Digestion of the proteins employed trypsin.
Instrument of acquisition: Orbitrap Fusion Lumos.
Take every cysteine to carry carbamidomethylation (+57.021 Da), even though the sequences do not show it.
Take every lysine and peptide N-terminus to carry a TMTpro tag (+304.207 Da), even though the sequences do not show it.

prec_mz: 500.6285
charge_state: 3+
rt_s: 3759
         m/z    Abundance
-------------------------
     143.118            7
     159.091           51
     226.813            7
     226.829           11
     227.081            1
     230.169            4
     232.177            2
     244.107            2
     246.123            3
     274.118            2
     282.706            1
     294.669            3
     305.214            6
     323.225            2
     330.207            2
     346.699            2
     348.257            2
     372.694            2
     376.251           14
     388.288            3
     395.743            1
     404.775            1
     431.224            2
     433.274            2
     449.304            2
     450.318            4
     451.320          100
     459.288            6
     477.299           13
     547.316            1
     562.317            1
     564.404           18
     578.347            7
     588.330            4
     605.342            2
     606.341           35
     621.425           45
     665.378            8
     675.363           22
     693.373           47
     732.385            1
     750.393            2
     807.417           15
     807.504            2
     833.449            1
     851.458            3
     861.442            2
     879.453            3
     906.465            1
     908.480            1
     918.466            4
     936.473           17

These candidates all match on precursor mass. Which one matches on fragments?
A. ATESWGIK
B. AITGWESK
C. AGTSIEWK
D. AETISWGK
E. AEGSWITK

ATESWGIK, labeled A. Matched fragment ions of the b and y series: 11 for A, 2 for B, 3 for C, 3 for D and 3 for E.

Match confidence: 99%
Assigned peaks:
* 451.320 = y1
* 564.404 = y2
* 282.706 = y2^2+
* 621.425 = y3
* 807.504 = y4
* 376.251 = b1
* 477.299 = b2
* 606.341 = b3
* 693.373 = b4
* 879.453 = b5
* 936.473 = b6
* 395.743 = y4-17^2+
* 459.288 = b2-18
* 588.330 = b3-18
* 675.363 = b4-18
* 861.442 = b5-18
* 918.466 = b6-18
* 348.257 = a1
* 449.304 = a2
* 578.347 = a3
* 665.378 = a4
* 851.458 = a5
* 908.480 = a6
* 244.107 = internal-WG
* 246.123 = internal-SW-28
* 274.118 = internal-SW
* 159.091 = imm. W
* 305.214 = tag ion